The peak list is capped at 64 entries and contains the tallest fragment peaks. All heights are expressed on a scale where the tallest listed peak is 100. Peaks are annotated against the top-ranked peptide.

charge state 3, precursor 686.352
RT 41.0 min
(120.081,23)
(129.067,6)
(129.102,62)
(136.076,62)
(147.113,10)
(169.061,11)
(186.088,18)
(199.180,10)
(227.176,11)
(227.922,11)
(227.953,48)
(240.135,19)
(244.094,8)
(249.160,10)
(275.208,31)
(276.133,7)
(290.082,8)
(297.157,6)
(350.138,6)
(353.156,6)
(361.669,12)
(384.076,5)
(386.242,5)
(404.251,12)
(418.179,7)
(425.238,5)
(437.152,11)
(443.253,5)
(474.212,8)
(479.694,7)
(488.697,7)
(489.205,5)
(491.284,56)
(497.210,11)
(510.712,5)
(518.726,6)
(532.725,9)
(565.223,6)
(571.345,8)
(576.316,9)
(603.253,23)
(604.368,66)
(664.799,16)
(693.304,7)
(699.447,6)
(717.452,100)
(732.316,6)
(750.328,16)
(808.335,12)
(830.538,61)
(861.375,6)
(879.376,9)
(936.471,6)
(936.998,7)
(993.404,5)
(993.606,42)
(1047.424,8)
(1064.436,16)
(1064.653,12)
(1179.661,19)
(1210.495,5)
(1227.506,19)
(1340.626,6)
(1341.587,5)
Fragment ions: 147.113 (y1 +K), 275.208 (y2 +K), 404.251 (y3 +E), 491.284 (y4 +S), 604.368 (y5 +L), 717.452 (y6 +L), 830.538 (y7 +I), 993.606 (y8 +Y), 1064.653 (y9 +A), 1179.661 (y10 +D), 936.471 (y15^2+), 186.088 (b2 +GQ), 474.212 (b4 +KC[Carbamidomethyl]), 603.253 (b5 +E), 750.328 (b6 +F), 993.404 (b8 +QD), 497.210 (b8^2+), 1064.436 (b9 +A), 532.725 (b9^2+), 1227.506 (b10 +Y), 129.102 (y1-18), 386.242 (y3-18), 699.447 (y6-18), 169.061 (b2-17), 297.157 (b3-17), 732.316 (b6-18), 488.697 (b8-17^2+), 1047.424 (b9-17), 1210.495 (b10-17), 199.180 (int. IL-28), 227.176 (int. IL), 244.094 (int. QD), 276.133 (int. FQ), 290.082 (int. C[Carbamidomethyl]E), 350.138 (int. DAY), 418.179 (int. KC[Carbamidomethyl]E), 437.152 (int. C[Carbamidomethyl]EF), 443.253 (int. LLSE), 120.081 (Imm-F), 136.076 (Imm-Y)
Peptide: GQKC[Carbamidomethyl]EFQDAYILLSEKK (99%)
PTMs: carbamidomethylation on C4; Formula: C91H145N23O29S; Share of listed intensity explained: 78%; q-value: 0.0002; Protein match: 60 kDa heat shock protein, mitochondrial (Hspd1, A0AAX6SAG1); Location: 234-250; Neutral mass: 2056.034 Da; Order taken from the database: G1-Q2, K3-C4

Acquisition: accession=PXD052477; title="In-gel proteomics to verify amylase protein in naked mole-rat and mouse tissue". The study's record names Mus musculus and Heterocephalus glaber. The sample: extract: in-gel tryptic digest. Protein digestion was performed with trypsin. Fragmentation by HCD; spectra measured on Orbitrap Exploris 480.